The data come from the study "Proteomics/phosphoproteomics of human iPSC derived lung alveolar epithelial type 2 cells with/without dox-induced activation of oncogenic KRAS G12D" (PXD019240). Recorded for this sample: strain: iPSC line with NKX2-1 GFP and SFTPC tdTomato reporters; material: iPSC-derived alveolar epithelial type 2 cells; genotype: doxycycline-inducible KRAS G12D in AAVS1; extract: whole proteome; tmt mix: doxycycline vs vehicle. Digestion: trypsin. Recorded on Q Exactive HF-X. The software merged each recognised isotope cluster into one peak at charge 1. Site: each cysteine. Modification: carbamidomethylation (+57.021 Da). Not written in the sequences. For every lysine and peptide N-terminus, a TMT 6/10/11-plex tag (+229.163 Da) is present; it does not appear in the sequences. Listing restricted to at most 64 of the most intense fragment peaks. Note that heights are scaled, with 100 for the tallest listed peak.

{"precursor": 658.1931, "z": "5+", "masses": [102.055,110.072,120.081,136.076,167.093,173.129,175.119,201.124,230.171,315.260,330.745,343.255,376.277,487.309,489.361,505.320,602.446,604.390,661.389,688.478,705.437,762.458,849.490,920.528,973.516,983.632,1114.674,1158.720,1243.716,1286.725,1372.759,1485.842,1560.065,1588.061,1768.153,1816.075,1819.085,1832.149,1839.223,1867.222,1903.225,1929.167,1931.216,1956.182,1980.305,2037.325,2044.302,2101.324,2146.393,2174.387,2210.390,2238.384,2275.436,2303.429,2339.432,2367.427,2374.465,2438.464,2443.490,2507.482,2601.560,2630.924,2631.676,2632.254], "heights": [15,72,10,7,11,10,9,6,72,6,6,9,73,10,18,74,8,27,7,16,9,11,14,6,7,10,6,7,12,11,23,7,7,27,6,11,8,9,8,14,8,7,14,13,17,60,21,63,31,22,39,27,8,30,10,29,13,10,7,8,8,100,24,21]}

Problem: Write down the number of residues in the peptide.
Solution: The peptide has 22 residues.

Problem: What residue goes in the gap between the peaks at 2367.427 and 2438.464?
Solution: Subtraction gives 71.037, which matches the residue mass of alanine (A) (71.037).

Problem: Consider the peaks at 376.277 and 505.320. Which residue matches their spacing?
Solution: The interval measures 129.043 and matches glutamate (E), residue mass 129.043.

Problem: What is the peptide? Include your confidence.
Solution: IGNFIVKKPM(ox)VLGHEASGTVEK (0.99)

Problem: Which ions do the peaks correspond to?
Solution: y1 (376.277) | y2 (505.320) | y3 (604.390) | y4 (705.437) | y5 (762.458) | y6 (849.490) | y7 (920.528) | b1 (343.255) | b4 (661.389) | b8 (1588.061) | b10 (1832.149) | b11 (1931.216) | b12 (2044.302) | b13 (2101.324) | b14 (2238.384) | b15 (2367.427) | b16 (2438.464) | y2-H2O (487.309) | b10-CH4SO (1768.153) | b11-CH4SO (1867.222) | b12-CH4SO (1980.305) | b13-CH4SO (2037.325) | b14-CH4SO (2174.387) | b15-CH4SO (2303.429) | b16-CH4SO (2374.465) | b17-H2O (2507.482) | a1 (315.260) | a8 (1560.065) | a11 (1903.225) | a14 (2210.390) | a15 (2339.432) | int TV-CO (173.129) | int TV (201.124) | immonium E (102.055) | immonium H (110.072) | immonium F (120.081) | cleaved tag (230.171)

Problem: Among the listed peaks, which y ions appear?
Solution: y1, y2, y3, y4, y5, y6 and y7.